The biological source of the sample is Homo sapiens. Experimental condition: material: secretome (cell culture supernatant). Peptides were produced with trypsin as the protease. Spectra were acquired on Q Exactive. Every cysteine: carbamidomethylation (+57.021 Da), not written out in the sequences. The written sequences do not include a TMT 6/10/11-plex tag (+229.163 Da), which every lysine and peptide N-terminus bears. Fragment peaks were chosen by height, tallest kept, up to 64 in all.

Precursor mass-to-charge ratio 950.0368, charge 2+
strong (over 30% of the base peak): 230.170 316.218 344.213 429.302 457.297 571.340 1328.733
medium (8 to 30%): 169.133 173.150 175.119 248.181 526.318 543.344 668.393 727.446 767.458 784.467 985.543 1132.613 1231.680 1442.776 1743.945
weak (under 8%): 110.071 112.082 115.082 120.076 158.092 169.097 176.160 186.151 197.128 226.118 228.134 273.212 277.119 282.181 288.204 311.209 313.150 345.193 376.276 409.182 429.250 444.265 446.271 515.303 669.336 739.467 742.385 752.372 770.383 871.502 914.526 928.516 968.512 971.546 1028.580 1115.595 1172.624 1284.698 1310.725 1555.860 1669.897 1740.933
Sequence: NLNPVFGGSGPALTGLR (confident)
Modified residues: only the fixed ones
Theoretical neutral mass: 1898.0577 Da
Mass error: +0.7 ppm
Intensity explained: 83%
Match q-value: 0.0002
Observed mass: 1898.059 Da
Residues the ladder does not order: P11-L13, T14-G15
Annotated peaks:
ion	m/z
y1-NH3	158.092
internal PA	169.097
internal PV-CO	169.133
y1	175.119
internal PV	197.128
internal GPA	226.118
internal LN	228.134
whole tag	230.170
internal PAL	282.181
y2	288.204
internal SGPA	313.150
a1	316.218
b1	344.213
y4-NH3	429.250
a2	429.302
y4	446.271
b2	457.297
a3	543.344
b3	571.340
b4	668.393
y7	727.446
a5	739.467
b5	767.458
y8	784.467
y9	871.502
b6	914.526
y10	928.516
y11-NH3	968.512
b7	971.546
y11	985.543
b8	1028.580
b9	1115.595
y12	1132.613
b10	1172.624
y13	1231.680
y14-H2O	1310.725
y14	1328.733
y15	1442.776
y16	1555.860